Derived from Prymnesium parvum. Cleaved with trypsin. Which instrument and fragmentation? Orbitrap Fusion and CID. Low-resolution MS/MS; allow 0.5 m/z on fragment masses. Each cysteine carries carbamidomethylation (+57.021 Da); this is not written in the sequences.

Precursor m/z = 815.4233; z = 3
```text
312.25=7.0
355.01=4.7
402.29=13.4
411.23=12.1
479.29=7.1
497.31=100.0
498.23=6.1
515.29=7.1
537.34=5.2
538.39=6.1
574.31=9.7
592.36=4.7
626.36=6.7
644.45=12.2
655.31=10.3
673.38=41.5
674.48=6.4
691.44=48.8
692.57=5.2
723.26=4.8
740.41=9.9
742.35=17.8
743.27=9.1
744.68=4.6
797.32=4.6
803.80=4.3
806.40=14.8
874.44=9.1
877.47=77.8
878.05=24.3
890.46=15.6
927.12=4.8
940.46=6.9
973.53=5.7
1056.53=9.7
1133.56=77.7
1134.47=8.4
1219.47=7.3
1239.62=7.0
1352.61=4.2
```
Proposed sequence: TFELTVPQGSGSGQQLAVELPSAK (prob. 90%)
Calculated mass: 2443.2595 Da; Matched intensity: 56%; Bond coverage: 6 of 23; Taxon: Prymnesium parvum; Observed mass: 2443.248 Da; Order not fixed by the main ion series: T1-T5, P7-G9, S10-V18, P21-K24
Labelled peaks: 402.29 = y4 | 515.29 = y5 +L | 644.45 = y6 +E | 877.47 = y18^2 | 927.12 = y19^2 +V | 592.36 = b5 | 691.44 = b6 +V | 973.53 = b9 +PQG | 497.31 = y5-18 | 626.36 = y6-18 | 655.31 = y13-18^2 | 574.31 = b5-18 | 673.38 = b6-18 | 498.23 = y5-18 iso1 | 674.48 = b6-18 iso1 | 692.57 = b6 iso1